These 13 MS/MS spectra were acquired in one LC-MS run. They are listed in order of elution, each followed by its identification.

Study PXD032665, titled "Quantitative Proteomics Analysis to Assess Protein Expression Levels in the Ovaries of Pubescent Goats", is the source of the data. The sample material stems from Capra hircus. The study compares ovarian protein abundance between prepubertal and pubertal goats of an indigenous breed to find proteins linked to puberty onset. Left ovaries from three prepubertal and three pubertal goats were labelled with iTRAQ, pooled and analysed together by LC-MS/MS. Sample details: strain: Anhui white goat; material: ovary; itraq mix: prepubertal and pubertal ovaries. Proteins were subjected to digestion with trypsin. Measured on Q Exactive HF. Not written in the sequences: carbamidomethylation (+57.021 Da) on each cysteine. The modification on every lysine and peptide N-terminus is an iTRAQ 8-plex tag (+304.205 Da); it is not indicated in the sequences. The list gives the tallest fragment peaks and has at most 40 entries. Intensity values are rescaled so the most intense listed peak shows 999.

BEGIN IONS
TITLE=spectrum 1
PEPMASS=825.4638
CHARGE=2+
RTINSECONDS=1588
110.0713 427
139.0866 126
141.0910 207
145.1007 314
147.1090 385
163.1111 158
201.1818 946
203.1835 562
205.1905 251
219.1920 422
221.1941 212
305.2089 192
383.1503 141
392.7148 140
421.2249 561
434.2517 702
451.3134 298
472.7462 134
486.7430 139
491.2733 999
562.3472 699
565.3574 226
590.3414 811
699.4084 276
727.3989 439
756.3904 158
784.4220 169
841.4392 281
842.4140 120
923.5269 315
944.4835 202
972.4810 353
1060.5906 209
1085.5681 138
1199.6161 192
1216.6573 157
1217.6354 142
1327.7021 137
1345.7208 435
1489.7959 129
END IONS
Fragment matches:
ion	m/z
imm H	110.0713
intact tag	305.2089
internal-HGGM	383.1503
b(5)^2	392.7148
b(6)^2	421.2249
b(1)	434.2517
y(1)	451.3134
b(7)^2	486.7430
b(2)	491.2733
a(3)	562.3472
y(2)	565.3574
b(3)	590.3414
a(4)	699.4084
b(4)	727.3989
b(5)	784.4220
b(6)	841.4392
y(6)	923.5269
a(7)	944.4835
b(7)	972.4810
y(7)	1060.5906
b(8)	1085.5681
b(9)	1199.6161
y(9)	1216.6573
Matches:
1. EGVHGGMINK	very strong, 99%
Mods: only the fixed ones
Calculated mass: 1648.9180 Da
Precursor error: -3.0 ppm
Share of listed intensity explained: 63%
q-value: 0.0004
Observed mass: 1648.913 Da

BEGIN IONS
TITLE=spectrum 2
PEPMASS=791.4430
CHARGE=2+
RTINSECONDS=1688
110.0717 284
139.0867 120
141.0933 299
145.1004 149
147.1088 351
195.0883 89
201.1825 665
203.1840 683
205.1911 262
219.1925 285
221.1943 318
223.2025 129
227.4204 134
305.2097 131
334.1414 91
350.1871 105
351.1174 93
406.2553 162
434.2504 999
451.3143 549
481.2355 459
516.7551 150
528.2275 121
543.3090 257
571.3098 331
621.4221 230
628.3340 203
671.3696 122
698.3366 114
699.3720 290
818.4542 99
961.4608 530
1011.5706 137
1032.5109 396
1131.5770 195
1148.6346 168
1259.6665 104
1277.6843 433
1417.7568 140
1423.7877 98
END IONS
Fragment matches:
ion	m/z
imm H	110.0717
internal-HG	195.0883
intact tag	305.2097
internal-AFD	334.1414
b(4)^2	350.1871
a(1)	406.2553
b(1)	434.2504
y(1)	451.3143
b(6)^2	481.2355
b(7)^2	516.7551
a(2)	543.3090
b(2)	571.3098
y(3)	621.4221
b(3)	628.3340
b(4)	699.3720
b(6)	961.4608
y(7)	1011.5706
b(7)	1032.5109
b(8)	1131.5770
y(8)	1148.6346
Matches:
1. EHGAFDAVK	very strong, 99%
Mods: only the fixed ones
Calculated mass: 1580.8772 Da
Precursor error: -3.6 ppm
Share of listed intensity explained: 55%
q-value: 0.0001
Observed mass: 1580.871 Da

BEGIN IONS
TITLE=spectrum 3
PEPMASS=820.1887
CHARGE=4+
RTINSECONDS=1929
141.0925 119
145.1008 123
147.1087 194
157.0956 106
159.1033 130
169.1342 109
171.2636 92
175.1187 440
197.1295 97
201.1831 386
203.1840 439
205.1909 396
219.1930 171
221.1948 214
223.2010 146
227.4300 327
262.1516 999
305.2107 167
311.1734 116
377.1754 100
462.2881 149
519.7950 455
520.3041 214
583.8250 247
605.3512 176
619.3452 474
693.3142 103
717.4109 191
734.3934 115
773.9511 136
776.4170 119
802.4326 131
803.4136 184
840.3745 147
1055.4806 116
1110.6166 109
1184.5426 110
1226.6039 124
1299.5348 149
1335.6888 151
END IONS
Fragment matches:
ion	m/z
y(1)	175.1187
y(2)	262.1516
intact tag	305.2107
y(3)	377.1754
b(3)^2	462.2881
b(4)^2	519.7950
b(6)^2	583.8250
b(7)^2	619.3452
y(6)	693.3142
b(9)^2	717.4109
b(10)^2	773.9511
y(7)	840.3745
y(9)	1055.4806
y(11)	1299.5348
Matches:
1. GKEDAGAPVIKDENTFTSQDSR	very strong, 99%
Mods: only the fixed ones
Calculated mass: 3276.7354 Da
Precursor error: -3.0 ppm
Share of listed intensity explained: 46%
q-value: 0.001
Observed mass: 3276.726 Da

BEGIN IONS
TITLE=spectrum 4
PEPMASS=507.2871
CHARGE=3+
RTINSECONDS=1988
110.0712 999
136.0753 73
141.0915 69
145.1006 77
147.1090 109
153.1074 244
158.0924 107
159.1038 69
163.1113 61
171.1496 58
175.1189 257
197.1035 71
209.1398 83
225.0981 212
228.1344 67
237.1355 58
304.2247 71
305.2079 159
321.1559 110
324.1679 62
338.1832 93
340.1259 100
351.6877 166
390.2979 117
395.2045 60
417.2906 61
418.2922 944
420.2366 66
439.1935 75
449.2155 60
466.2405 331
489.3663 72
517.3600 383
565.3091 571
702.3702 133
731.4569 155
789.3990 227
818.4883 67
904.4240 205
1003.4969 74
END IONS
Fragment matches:
ion	m/z
imm H	110.0712
imm Y	136.0753
y(1)-17	158.0924
y(1)	175.1189
internal-SH-28	197.1035
internal-HV-28	209.1398
internal-SH	225.0981
internal-VQ	228.1344
internal-HV	237.1355
y(2)-17	321.1559
internal-SHV	324.1679
y(2)	338.1832
internal-DSH	340.1259
y(5)^2	351.6877
a(1)	390.2979
y(6)^2	395.2045
b(1)	418.2922
internal-VDSH	439.1935
y(3)-17	449.2155
y(3)	466.2405
a(2)	489.3663
b(2)	517.3600
y(4)	565.3091
y(5)	702.3702
b(4)	731.4569
y(6)	789.3990
b(5)	818.4883
y(7)	904.4240
y(8)	1003.4969
Matches:
1. LVVDSHVQYR	very strong, 99%
Mods: only the fixed ones
Calculated mass: 1518.8461 Da
Precursor error: -4.4 ppm
Share of listed intensity explained: 85%
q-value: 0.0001
Observed mass: 1518.839 Da

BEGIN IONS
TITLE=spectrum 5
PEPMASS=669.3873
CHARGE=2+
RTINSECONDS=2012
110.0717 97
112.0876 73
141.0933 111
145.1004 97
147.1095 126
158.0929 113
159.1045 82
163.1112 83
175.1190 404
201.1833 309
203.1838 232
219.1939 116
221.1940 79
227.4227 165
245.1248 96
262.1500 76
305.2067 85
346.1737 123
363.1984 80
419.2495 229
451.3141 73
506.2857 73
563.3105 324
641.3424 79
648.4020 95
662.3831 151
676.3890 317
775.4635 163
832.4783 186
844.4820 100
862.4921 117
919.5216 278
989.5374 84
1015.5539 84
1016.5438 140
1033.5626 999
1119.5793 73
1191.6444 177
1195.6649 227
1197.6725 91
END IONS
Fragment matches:
ion	m/z
imm R-17	112.0876
y(1)-17	158.0929
y(1)	175.1190
y(2)-17	245.1248
y(2)	262.1500
y(3)-17	346.1737
y(3)	363.1984
b(1)	419.2495
b(2)	506.2857
b(3)	563.3105
a(4)	648.4020
y(6)	662.3831
b(4)	676.3890
b(5)	775.4635
y(8)	832.4783
b(6)-18	844.4820
b(6)	862.4921
y(9)	919.5216
Matches:
1. NSGLVSITSR	very strong, 99%
Mods: only the fixed ones
Calculated mass: 1336.7617 Da
Precursor error: -1.3 ppm
Share of listed intensity explained: 45%
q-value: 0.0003
Observed mass: 1336.760 Da

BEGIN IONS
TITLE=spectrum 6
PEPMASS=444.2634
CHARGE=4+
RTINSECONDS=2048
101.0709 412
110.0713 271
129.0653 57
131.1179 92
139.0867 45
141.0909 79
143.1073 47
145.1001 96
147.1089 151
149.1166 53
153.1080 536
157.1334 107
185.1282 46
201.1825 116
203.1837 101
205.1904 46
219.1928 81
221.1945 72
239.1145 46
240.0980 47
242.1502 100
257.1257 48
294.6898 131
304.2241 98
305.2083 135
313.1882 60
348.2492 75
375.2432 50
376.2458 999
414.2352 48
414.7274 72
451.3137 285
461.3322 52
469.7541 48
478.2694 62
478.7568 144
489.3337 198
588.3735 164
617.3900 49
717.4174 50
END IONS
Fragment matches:
ion	m/z
imm Q	101.0709
imm H	110.0713
internal-AL-28	157.1334
internal-AL	185.1282
internal-LQ	242.1502
y(2)^2	294.6898
intact tag	305.2083
a(1)	348.2492
b(1)	376.2458
y(4)-18^2	414.2352
y(4)-17^2	414.7274
y(1)	451.3137
a(2)	461.3322
y(5)-18^2	478.2694
y(5)-17^2	478.7568
b(2)	489.3337
y(2)	588.3735
b(3)	617.3900
y(3)	717.4174
Matches:
1. ALQALQQEHK	very strong, 99%
Mods: only the fixed ones
Calculated mass: 1773.0358 Da
Precursor error: -6.4 ppm
Share of listed intensity explained: 63%
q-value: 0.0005
Observed mass: 1773.024 Da

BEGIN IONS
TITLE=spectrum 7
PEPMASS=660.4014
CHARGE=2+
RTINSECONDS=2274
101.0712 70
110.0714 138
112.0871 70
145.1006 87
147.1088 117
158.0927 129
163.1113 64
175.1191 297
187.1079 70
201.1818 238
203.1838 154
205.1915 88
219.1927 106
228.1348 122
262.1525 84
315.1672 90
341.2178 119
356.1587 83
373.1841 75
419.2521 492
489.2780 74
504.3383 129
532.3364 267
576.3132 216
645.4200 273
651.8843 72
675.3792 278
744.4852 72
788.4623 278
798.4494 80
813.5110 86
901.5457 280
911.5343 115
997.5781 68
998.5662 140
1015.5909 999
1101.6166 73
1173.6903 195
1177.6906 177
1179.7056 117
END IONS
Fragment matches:
ion	m/z
imm Q	101.0712
imm R-17	112.0871
y(1)-17	158.0927
y(1)	175.1191
internal-VS	187.1079
internal-VQ	228.1348
y(2)	262.1525
internal-SVQ	315.1672
y(3)-17	373.1841
b(1)	419.2521
y(4)	489.2780
a(2)	504.3383
b(2)	532.3364
y(5)	576.3132
b(3)	645.4200
precursor-17^2	651.8843
y(6)	675.3792
b(4)	744.4852
y(7)	788.4623
b(5)-18	813.5110
y(8)	901.5457
Matches:
1. NLLVSVQSR	very strong, 99%
Mods: only the fixed ones
Calculated mass: 1318.7876 Da
Precursor error: +0.5 ppm
Share of listed intensity explained: 53%
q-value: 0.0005
Observed mass: 1318.788 Da

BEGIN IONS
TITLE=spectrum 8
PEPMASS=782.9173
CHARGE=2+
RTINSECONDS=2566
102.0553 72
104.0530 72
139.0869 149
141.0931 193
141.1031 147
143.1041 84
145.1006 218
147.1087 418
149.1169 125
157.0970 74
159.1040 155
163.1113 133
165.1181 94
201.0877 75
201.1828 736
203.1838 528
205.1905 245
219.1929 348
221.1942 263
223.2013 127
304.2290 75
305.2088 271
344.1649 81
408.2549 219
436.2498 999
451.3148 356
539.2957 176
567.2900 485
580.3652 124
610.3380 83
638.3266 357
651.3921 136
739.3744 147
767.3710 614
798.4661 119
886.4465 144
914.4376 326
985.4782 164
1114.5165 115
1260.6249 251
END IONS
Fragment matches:
ion	m/z
imm E	102.0553
imm M	104.0530
internal-AE	201.0877
intact tag	305.2088
a(1)	408.2549
b(1)	436.2498
y(1)	451.3148
a(2)	539.2957
b(2)	567.2900
y(2)	580.3652
a(3)	610.3380
b(3)	638.3266
y(3)	651.3921
a(4)	739.3744
b(4)	767.3710
y(4)	798.4661
a(5)	886.4465
b(5)	914.4376
b(6)	985.4782
b(7)	1114.5165
Matches:
1. MMAEFAEK	very strong, 99%
Mods: only the fixed ones
Calculated mass: 1563.8250 Da
Precursor error: -3.2 ppm
Share of listed intensity explained: 53%
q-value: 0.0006
Observed mass: 1563.820 Da

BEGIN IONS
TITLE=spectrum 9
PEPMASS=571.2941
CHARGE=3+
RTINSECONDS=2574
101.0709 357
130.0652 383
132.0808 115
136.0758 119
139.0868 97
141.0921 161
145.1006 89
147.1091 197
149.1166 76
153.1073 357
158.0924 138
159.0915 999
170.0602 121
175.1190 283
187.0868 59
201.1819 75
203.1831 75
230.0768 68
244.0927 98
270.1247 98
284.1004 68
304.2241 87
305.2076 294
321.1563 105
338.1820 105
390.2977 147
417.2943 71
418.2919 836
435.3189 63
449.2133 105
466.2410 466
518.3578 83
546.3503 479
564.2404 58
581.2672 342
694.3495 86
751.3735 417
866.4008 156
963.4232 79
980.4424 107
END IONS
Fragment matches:
ion	m/z
imm Q	101.0709
imm Y	136.0758
y(1)-17	158.0924
imm W	159.0915
y(1)	175.1190
internal-ND	230.0768
internal-DQ	244.0927
y(2)-17	321.1563
y(2)	338.1820
a(1)	390.2977
b(1)	418.2919
y(3)-17	449.2133
y(3)	466.2410
a(2)	518.3578
b(2)	546.3503
y(4)-17	564.2404
y(4)	581.2672
y(5)	694.3495
y(6)	751.3735
y(7)	866.4008
y(8)-17	963.4232
y(8)	980.4424
Matches:
1. IQWNDGLDQYR	very strong, 99%
Mods: only the fixed ones
Calculated mass: 1710.8632 Da
Precursor error: -1.6 ppm
Share of listed intensity explained: 69%
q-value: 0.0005
Observed mass: 1710.860 Da

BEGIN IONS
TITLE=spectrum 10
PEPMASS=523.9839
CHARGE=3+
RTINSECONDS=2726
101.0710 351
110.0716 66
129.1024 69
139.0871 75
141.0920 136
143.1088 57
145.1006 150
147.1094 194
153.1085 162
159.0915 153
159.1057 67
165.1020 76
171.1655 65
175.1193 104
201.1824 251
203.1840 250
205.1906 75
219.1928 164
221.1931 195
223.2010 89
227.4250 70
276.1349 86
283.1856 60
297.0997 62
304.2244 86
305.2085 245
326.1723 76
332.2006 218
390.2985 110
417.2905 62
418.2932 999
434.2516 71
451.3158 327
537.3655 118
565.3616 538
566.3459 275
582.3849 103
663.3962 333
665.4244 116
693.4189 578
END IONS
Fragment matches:
ion	m/z
imm Q	101.0710
internal-FQ	276.1349
intact tag	305.2085
y(3)^2	332.2006
a(1)	390.2985
b(1)	418.2932
y(1)	451.3158
a(2)	537.3655
b(2)	565.3616
y(2)	566.3459
y(3)	663.3962
a(3)	665.4244
b(3)	693.4189
Matches:
1. LFQITPDK	very strong, 99%
Mods: only the fixed ones
Calculated mass: 1568.9388 Da
Precursor error: -5.7 ppm
Share of listed intensity explained: 59%
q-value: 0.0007
Observed mass: 1568.930 Da

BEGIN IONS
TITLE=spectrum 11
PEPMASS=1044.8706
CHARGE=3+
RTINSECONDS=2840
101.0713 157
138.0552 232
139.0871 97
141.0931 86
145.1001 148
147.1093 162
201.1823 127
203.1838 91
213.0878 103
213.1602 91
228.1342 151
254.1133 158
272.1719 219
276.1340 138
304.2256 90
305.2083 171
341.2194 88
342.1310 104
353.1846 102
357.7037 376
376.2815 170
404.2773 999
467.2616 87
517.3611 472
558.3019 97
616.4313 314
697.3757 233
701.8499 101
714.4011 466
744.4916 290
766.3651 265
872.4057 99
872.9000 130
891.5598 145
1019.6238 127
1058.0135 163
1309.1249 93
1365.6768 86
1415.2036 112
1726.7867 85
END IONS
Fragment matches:
ion	m/z
imm Q	101.0713
internal-PD	213.0878
internal-IV	213.1602
internal-VQ	228.1342
y(2)	272.1719
internal-QF	276.1340
internal-IVQ	341.2194
internal-PDE	342.1310
y(6)^2	357.7037
a(1)	376.2815
b(1)	404.2773
b(2)	517.3611
b(3)	616.4313
y(6)-17	697.3757
y(12)^2	701.8499
y(6)	714.4011
b(4)	744.4916
y(13)^2	766.3651
y(15)^2	872.4057
y(15)^2 isotope	872.9000
b(5)	891.5598
b(6)	1019.6238
y(15)-17	1726.7867
Matches:
1. VIVQFQPSSVPDEWGTTQDGQTRPR	strong, 90%
Mods: only the fixed ones
Calculated mass: 3131.5943 Da
Precursor error: -1.4 ppm
Share of listed intensity explained: 72%
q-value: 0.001
Observed mass: 3131.590 Da

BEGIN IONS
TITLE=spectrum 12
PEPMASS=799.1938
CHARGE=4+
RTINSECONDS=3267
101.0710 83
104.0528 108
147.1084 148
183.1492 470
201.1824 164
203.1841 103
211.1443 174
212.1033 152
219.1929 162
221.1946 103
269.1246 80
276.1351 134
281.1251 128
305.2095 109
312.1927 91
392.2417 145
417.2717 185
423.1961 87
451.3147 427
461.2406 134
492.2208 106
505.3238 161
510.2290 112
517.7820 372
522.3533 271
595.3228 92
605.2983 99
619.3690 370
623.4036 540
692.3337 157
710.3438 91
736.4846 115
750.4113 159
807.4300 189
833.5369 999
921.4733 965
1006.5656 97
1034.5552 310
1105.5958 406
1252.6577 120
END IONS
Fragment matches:
ion	m/z
imm Q	101.0710
imm M	104.0528
internal-IP-28	183.1492
internal-IP	211.1443
internal-PGG	212.1033
internal-GGPG	269.1246
internal-FQ	276.1351
intact tag	305.2095
internal-PIT	312.1927
b(1)	392.2417
y(5)^2	417.2717
internal-PGGPGG	423.1961
y(1)	451.3147
b(2)	505.3238
y(2)	522.3533
b(3)	619.3690
y(3)	623.4036
y(4)	736.4846
b(4)	750.4113
b(5)	807.4300
y(5)	833.5369
b(6)	921.4733
a(7)	1006.5656
b(7)	1034.5552
b(8)	1105.5958
b(9)	1252.6577
Matches:
1. SINMGNIAFQGTPGGPGGSLSIPITAK	very strong, 99%
Mods: only the fixed ones
Calculated mass: 3192.7426 Da
Precursor error: +1.1 ppm
Share of listed intensity explained: 78%
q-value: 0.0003
Observed mass: 3192.746 Da

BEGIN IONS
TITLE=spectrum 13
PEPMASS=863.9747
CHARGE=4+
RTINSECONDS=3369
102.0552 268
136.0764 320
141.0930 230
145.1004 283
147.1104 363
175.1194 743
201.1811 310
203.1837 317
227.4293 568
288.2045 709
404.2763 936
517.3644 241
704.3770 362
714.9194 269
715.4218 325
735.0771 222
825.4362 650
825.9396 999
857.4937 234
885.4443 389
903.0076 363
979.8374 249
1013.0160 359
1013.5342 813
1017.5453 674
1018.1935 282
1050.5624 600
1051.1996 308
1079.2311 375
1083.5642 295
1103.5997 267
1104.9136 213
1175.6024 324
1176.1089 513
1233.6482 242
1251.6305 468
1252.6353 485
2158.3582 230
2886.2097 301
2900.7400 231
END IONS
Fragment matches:
ion	m/z
imm E	102.0552
y(1)	175.1194
y(2)	288.2045
b(1)	404.2763
b(2)	517.3644
y(12)^2	704.3770
b(10)^2	714.9194
b(10)^2 isotope	715.4218
y(14)^2	825.4362
y(14)^2 isotope	825.9396
y(7)	885.4443
y(17)^2	1013.0160
y(9)	1083.5642
y(20)^2	1175.6024
y(20)^2 isotope	1176.1089
y(11)	1251.6305
y(11) isotope	1252.6353
Matches:
1. VLTLSERPLDFLDLERPAPTPQNEEIR	strong, 90%
Mods: only the fixed ones
Calculated mass: 3451.8618 Da
Precursor error: +2.3 ppm
Share of listed intensity explained: 51%
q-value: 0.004
Observed mass: 3451.870 Da